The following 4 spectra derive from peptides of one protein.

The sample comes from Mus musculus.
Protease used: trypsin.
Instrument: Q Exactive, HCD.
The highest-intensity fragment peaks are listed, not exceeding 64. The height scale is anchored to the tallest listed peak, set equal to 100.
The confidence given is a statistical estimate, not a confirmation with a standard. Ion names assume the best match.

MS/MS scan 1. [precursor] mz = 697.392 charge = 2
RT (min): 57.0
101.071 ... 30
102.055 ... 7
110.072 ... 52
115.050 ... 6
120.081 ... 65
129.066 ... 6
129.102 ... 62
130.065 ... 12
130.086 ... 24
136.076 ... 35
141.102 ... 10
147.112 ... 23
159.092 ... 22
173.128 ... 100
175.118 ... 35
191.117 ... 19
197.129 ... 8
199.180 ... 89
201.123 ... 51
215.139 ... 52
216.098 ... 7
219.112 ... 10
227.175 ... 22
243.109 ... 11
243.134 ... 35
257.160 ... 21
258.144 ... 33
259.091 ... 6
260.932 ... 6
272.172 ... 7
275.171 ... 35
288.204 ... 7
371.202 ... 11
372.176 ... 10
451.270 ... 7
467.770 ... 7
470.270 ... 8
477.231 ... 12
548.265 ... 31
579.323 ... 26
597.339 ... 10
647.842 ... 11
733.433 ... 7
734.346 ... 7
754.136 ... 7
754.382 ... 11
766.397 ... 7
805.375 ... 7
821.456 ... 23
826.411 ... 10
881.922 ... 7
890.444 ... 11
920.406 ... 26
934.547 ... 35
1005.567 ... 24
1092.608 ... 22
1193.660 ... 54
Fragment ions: 175.118 -> y1 +R, 288.204 -> y2 +L, 451.270 -> y3 +Y, 579.323 -> y4 +Q, 821.456 -> y5 +K(+114.04), 934.547 -> y6 +L, 467.770 -> y6²⁺, 1005.567 -> y7 +A, 1092.608 -> y8 +S, 1193.660 -> y9 +T, 597.339 -> y9²⁺, 201.123 -> b2 +TV, 173.128 -> a2, 101.071 -> Q immonium, 136.076 -> Y immonium
Interpretation: TVTSALK(+114.04)QYLR
Probability: 0.99
Alternatives: none close

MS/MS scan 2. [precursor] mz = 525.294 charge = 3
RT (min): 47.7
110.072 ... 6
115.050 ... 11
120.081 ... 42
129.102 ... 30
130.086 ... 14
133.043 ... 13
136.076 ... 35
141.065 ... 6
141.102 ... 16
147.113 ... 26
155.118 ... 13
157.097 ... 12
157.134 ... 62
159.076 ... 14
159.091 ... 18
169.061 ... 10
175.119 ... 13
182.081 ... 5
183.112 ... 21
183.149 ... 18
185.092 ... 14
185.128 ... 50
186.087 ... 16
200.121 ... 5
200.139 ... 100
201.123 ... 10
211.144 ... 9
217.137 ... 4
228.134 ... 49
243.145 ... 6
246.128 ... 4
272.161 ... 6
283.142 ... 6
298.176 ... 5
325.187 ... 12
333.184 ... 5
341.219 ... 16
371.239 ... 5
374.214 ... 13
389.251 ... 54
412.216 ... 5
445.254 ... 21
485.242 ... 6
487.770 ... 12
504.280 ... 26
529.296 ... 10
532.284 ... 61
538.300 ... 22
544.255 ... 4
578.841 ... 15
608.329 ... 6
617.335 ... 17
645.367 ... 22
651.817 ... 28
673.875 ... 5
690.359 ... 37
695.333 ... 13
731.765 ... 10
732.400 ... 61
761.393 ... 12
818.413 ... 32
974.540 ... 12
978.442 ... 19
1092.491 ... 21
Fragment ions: 175.119 -> y1 +R, 374.214 -> y3 +AQ, 445.254 -> y4 +A, 532.284 -> y5 +S, 645.367 -> y6 +L, 732.400 -> y7 +S, 974.540 -> y8 +K(+114.04), 487.770 -> y8²⁺, 538.300 -> y9²⁺ +T, 617.335 -> y11²⁺ +SA, 673.875 -> y12²⁺ +I, 228.134 -> b2 +NL, 341.219 -> b3 +I, 529.296 -> y9-H2O²⁺, 608.329 -> y11-H2O²⁺, 200.139 -> a2, 272.161 -> internal ISA
Interpretation: NLISATK(+114.04)SLSAAQR
Probability: 0.99
Alternatives: none close

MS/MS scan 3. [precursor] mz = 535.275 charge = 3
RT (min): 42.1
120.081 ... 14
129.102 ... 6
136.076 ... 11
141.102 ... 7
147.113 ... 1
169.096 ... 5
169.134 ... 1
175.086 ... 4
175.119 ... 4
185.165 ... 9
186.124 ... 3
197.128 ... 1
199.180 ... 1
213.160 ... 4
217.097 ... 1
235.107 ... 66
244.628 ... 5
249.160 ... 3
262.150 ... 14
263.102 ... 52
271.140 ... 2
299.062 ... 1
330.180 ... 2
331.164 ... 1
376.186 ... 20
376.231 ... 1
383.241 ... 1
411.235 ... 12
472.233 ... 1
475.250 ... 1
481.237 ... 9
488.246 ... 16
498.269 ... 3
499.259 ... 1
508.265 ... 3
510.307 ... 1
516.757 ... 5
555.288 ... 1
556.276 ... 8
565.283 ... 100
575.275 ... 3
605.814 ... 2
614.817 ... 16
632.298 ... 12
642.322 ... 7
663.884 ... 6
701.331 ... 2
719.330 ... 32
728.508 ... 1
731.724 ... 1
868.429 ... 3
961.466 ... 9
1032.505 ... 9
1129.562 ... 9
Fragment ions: 175.119 -> y1 +R, 262.150 -> y2 +S, 488.246 -> y4 +PE, 244.628 -> y4²⁺, 575.275 -> y5 +S, 632.298 -> y6 +G, 719.330 -> y7 +S, 961.466 -> y8 +K(+114.04), 481.237 -> y8²⁺, 1032.505 -> y9 +A, 516.757 -> y9²⁺, 1129.562 -> y10 +P, 565.283 -> y10²⁺, 614.817 -> y11²⁺ +V, 263.102 -> b2 +DF, 376.186 -> b3 +I, 475.250 -> b4 +V, 472.233 -> y8-H2O²⁺, 556.276 -> y10-H2O²⁺, 605.814 -> y11-H2O²⁺, 235.107 -> a2, 141.102 -> internal PA-CO, 169.096 -> internal PA, 169.134 -> internal VP-CO, 185.165 -> internal IV-CO, 197.128 -> internal VP, 213.160 -> internal IV, 411.235 -> internal PAK(+114.04), 498.269 -> internal PAK(+114.04)S, 555.288 -> internal PAK(+114.04)SG, 642.322 -> internal PAK(+114.04)SGS, 120.081 -> F immonium
Interpretation: DFIVPAK(+114.04)SGSPESR
Probability: 0.99
Alternatives: none close

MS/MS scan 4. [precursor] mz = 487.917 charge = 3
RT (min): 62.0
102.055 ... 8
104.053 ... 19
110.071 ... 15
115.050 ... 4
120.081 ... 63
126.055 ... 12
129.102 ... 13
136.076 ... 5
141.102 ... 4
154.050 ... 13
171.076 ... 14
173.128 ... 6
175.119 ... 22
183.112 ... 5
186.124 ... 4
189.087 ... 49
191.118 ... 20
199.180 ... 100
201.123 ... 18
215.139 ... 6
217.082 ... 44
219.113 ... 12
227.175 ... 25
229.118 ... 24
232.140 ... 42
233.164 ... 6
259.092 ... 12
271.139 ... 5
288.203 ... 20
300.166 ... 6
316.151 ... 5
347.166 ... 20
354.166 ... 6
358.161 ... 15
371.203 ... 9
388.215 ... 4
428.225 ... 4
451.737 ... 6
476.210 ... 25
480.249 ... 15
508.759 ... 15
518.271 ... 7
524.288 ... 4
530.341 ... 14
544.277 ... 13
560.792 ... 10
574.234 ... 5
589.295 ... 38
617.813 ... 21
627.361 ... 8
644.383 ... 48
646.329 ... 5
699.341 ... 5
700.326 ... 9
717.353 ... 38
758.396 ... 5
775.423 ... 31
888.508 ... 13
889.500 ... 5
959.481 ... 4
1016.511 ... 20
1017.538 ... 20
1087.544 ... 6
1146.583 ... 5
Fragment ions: 175.119 -> y1 +R, 288.203 -> y2 +I, 530.341 -> y3 +K(+114.04), 644.383 -> y4 +N, 775.423 -> y5 +M, 388.215 -> y5²⁺, 888.508 -> y6 +L, 1146.583 -> y8 +EE, 217.082 -> b2 +SE, 316.151 -> b3 +V, 574.234 -> b5 +EE, 627.361 -> y4-NH3, 758.396 -> y5-NH3, 189.087 -> a2, 358.161 -> internal EVE, 102.055 -> E immonium, 104.053 -> M immonium
Interpretation: SEVEELMNK(+114.04)IR
Probability: 0.99
Alternatives: none close

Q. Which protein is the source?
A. Rho GTPase-activating protein 10 (Arhgap10, Q6Y5D8).

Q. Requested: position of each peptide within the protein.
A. NLISATKSLSAAQR (45-58), SEVEELMNKIR (244-254), TVTSALKQYLR (454-464), DFIVPAKSGSPESR (478-491).

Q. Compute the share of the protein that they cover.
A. Coverage 6% (50/786 residues).